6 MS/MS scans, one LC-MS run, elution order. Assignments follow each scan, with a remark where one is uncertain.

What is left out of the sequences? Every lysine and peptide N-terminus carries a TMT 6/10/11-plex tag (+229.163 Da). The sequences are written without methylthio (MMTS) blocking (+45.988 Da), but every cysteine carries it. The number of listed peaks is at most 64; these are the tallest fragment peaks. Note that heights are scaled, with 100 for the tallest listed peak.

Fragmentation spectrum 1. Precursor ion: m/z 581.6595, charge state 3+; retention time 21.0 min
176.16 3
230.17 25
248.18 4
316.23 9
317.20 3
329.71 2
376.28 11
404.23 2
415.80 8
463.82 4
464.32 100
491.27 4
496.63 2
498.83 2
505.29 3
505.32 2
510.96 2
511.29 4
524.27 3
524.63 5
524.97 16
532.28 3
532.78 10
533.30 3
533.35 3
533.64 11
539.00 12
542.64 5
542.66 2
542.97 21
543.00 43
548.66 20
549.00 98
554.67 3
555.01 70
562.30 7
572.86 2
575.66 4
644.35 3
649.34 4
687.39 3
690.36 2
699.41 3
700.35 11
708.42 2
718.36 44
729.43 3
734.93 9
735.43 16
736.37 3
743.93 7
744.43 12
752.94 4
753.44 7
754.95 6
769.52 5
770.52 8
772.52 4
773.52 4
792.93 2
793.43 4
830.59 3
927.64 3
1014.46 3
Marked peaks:
ion	m/z
y1	376.28
y3	830.59
y3++	415.80
y4	927.64
y4++	464.32
b1	317.20
b2	404.23
b3	491.27
b4	562.30
b5	649.34
y5-H3PO4++	498.83
b6-H3PO4	718.36
p-H3PO4+++	549.00
p-H2O+++	575.66
whole tag	230.17
Hits:
1. SSSASS(+79.97)PPKK, probability 0.99

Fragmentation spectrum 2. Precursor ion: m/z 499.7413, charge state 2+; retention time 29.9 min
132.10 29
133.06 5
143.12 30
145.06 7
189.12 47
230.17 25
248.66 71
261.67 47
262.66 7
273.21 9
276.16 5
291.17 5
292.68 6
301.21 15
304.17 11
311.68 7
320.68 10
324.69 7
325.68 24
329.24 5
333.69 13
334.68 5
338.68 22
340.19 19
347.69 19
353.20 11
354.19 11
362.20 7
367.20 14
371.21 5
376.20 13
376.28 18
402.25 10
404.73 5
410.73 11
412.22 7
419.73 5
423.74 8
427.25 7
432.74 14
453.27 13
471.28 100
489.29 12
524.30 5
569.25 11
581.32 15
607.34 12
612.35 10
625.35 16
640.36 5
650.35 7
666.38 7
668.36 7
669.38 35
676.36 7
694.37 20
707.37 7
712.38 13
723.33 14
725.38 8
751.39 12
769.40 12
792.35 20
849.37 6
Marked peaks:
ion	m/z
y1	132.10
y2	189.12
y3	276.16
b1	301.21
b2	402.25
b3	569.25
b5	723.33
y5-H2O	412.22
b3-H3PO4	471.28
b5-H3PO4	625.35
b6-H3PO4	712.38
b6-H2O	792.35
b7-H3PO4	769.40
b7-H2O	849.37
a1	273.21
whole tag	230.17
Hits:
1. ATS(+79.97)PGSGL, probability 0.99

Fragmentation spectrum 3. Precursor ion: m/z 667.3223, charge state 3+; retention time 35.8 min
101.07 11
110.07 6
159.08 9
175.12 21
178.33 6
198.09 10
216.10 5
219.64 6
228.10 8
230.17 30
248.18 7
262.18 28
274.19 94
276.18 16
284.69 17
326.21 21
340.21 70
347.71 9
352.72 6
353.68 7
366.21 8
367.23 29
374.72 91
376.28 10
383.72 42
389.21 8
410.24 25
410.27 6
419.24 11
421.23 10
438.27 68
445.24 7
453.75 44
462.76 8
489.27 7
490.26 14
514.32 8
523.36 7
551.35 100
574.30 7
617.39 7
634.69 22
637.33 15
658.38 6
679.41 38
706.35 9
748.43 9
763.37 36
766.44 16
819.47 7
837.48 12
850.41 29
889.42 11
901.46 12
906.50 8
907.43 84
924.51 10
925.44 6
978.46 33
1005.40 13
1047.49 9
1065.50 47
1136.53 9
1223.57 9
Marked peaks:
ion	m/z
y1	175.12
y2	274.19
y3	389.21
y4	490.26
y5	637.33
y9	1005.40
b1	367.23
b2	438.27
b2++	219.64
b3	551.35
b3++	276.18
b4	679.41
b4++	340.21
b5	766.44
b5++	383.72
b6	837.48
b6++	419.24
b7	924.51
b7++	462.76
y6-H3PO4	706.35
y6-H3PO4++	353.68
y7-H3PO4	763.37
y8-H3PO4	850.41
y9-H3PO4	907.43
y10-H3PO4	978.46
y11-H3PO4	1065.50
y12-H3PO4	1136.53
y13-H3PO4	1223.57
b5-H2O	748.43
b5-H2O++	374.72
b6-H2O	819.47
b6-H2O++	410.24
b7-H2O	906.50
b7-H2O++	453.75
b8-H2O++	489.27
a2	410.27
a3	523.36
internal SA	159.08
internal QS-H2O	198.09
internal QS	216.10
imm(Q)	101.07
imm(H)	110.07
whole tag	230.17
Hits:
1. HALQSASAGSGS(+79.97)FTDVR, probability 0.99

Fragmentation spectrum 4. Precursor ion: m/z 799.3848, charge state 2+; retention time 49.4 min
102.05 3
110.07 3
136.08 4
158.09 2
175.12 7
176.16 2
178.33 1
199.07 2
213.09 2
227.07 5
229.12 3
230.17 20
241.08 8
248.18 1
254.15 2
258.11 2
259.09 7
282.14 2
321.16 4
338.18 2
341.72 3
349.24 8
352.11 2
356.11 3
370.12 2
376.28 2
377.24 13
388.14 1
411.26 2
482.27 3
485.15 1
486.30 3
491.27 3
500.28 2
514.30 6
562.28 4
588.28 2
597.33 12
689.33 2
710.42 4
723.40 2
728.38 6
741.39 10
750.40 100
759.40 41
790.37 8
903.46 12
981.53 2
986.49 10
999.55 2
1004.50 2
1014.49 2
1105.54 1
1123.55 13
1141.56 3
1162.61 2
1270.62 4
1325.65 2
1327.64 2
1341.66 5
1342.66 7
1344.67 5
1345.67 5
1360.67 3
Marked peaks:
ion	m/z
y1	175.12
y2	338.18
y4	588.28
y5	689.33
y6	790.37
y7	903.46
b1	377.24
b2	514.30
y1-NH3	158.09
y2-NH3	321.16
y8-H3PO4	986.49
y9-H3PO4	1123.55
y9-H3PO4++	562.28
b3-H3PO4	597.33
b4-H3PO4	710.42
b7-H3PO4	999.55
b7-H3PO4++	500.28
b8-H3PO4	1162.61
a1	349.24
a2	486.30
p-H3PO4++	750.40
imm(H)	110.07
imm(Y)	136.08
whole tag	230.17
Hits:
1. FHT(+79.97)ITTSYYR, probability 0.99

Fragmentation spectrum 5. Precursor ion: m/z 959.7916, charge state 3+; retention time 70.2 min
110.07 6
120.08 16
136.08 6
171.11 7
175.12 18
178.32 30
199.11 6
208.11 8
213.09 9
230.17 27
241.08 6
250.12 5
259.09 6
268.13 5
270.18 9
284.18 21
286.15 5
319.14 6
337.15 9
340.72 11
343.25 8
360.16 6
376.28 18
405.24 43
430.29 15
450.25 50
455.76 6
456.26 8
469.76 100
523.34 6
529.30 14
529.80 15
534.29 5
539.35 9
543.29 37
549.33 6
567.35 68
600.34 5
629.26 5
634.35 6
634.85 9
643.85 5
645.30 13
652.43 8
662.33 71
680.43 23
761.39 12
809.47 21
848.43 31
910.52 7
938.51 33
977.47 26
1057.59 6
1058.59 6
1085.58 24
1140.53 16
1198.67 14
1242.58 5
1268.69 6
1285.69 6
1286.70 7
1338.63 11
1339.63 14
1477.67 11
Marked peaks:
ion	m/z
y1	175.12
y3	450.25
y5	662.33
y6	761.39
y7	848.43
y8	977.47
y9	1140.53
y11	1338.63
b1	343.25
b2	430.29
b3	567.35
b3++	284.18
b4	680.43
b4++	340.72
b5	809.47
b5++	405.24
b6	938.51
b6++	469.76
b7	1085.58
b7++	543.29
b8	1198.67
b9	1285.69
y2-NH3	286.15
y5-NH3	645.30
b3-H2O	549.33
b7-H2O++	534.29
b9-H2O++	634.35
a3	539.35
a4	652.43
a6	910.52
a7	1057.59
internal PT-CO	171.11
internal PT	199.11
internal PD	213.09
internal EE-H2O	241.08
internal EE	259.09
internal PDF	360.16
imm(H)	110.07
imm(F)	120.08
imm(Y)	136.08
whole tag	230.17
b9-H2O++ iso1	634.85
a7 iso1	1058.59
b9 iso1	1286.70
y11 iso1	1339.63
Hits:
1. LSHIEEFISSS(+79.97)PTYESVPDFQR, probability 0.60
2. LSHIEEFISS(+79.97)SPTYESVPDFQR, probability 0.20
3. LSHIEEFIS(+79.97)SSPTYESVPDFQR, probability 0.15

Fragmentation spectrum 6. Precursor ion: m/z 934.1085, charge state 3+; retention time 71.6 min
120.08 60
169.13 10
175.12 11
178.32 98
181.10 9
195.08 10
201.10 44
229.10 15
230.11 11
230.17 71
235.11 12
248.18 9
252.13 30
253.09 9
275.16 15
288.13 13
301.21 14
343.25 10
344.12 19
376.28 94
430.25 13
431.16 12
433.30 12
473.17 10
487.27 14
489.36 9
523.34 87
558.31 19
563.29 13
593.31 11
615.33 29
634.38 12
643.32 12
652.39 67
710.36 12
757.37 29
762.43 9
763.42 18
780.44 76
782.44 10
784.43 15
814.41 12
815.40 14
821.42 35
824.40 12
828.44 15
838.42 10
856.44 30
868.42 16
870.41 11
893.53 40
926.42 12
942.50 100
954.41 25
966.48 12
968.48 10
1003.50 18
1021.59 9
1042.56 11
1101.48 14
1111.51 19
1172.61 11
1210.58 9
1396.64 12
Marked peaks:
ion	m/z
y1	175.12
y4++	252.13
y9	942.50
b1	343.25
b3	563.29
b4	710.36
b5	824.40
b8	1111.51
b9	1210.58
b11	1396.64
imm(F)	120.08
whole tag	230.17
Hits:
1. ICAFNTEGVGEPAT(+79.97)IPGSVVAQER, probability 0.90

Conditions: Sample source (organism): Mus musculus. Experimental condition: strain: C57BL/6J; material: quadriceps muscle; extract: TiO2 phosphopeptide enrichment (acetyl-lysine flow-through); sex: male; mixed groups: young, aged, aged + Corylin, pooled reference. The protease used was trypsin. The data come from Orbitrap Fusion Lumos.